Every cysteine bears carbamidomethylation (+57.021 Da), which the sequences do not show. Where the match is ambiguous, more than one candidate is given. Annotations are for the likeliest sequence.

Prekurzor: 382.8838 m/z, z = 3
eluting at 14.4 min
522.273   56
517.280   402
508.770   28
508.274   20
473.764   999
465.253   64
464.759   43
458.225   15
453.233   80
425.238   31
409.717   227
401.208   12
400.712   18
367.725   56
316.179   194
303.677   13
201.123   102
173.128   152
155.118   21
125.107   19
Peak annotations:
473.764	y7^2
517.280	y8^2
316.179	y7^3
173.128	a2
201.123	b2
465.253	y7-NH3^2
367.725	y5^2
464.759	y7-H2O^2
425.238	y6^2
508.770	y8-NH3^2
508.274	y8-H2O^2
Interpretation: LSPDRFQRK
Chance of being right: 99%
Modified residues: none; Chemical formula: C50H83N17O14; Theoretical neutral mass: 1145.6305 Da; Error: -0.8 ppm; Bond coverage: 4 of 8; Observed mass: 1145.630 Da

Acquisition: Sample conditions: run type: standard. MS/MS fragmentation: HCD. Origin: chemical peptide synthesis.